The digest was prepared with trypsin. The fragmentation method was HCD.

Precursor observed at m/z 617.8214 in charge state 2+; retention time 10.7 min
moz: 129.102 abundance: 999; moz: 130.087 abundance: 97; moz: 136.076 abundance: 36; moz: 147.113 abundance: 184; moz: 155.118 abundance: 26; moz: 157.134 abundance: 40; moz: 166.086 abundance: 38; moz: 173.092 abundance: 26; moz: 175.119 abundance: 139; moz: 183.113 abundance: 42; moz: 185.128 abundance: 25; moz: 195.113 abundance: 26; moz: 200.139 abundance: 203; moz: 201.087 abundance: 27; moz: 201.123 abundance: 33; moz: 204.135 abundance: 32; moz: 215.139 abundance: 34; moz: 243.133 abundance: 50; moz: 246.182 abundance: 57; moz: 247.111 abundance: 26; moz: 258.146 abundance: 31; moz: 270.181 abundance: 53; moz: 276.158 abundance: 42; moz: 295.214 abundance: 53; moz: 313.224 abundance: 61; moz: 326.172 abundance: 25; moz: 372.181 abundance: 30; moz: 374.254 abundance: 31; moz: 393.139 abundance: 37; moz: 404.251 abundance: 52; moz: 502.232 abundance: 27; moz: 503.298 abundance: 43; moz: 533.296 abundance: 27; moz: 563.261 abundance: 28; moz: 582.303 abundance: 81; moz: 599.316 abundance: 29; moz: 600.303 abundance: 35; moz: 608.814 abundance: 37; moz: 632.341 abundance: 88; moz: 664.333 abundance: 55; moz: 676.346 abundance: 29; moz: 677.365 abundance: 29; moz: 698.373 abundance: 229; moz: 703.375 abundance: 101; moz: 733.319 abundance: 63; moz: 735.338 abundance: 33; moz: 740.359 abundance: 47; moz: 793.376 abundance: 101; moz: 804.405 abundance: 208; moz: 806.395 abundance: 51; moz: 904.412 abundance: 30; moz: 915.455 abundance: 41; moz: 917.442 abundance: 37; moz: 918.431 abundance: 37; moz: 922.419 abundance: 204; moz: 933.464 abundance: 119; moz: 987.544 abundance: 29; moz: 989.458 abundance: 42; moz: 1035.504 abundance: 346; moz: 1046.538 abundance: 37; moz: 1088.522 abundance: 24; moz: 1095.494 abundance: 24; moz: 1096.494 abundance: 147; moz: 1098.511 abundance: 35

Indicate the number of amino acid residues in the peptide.
11 residues.

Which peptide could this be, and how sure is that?
1) AKLQ(+0.98)EMESAVK (confident, 99%)

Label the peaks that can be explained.
147.113 = y1 +K, 246.182 = y2 +V, 404.251 = y4 +SA, 533.296 = y5 +E, 664.333 = y6 +M, 793.376 = y7 +E, 922.419 = y8 +Q(+0.98), 1035.504 = y9 +L, 582.303 = y10^2+ +K, 200.139 = b2 +AK, 313.224 = b3 +L, 918.431 = b8, 989.458 = b9 +A, 1088.522 = b10 +V, 129.102 = y1-H2O, 130.087 = y1-NH3, 258.146 = y5-H2O^2+, 904.412 = y8-H2O, 183.113 = b2-NH3, 295.214 = b3-H2O, 608.814 = precursor-H2O^2+

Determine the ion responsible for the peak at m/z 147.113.
m/z 147.113 is y1: the last residue (K), charge 1+.

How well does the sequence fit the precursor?
The theoretical value, m/z 617.8210, yields a relative error of +0.6 ppm.

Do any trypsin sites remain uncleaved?
Number missed: 1, directly after K2.

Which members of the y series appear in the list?
y1, y2, y4, y5, y6, y7, y8, y9 and y10.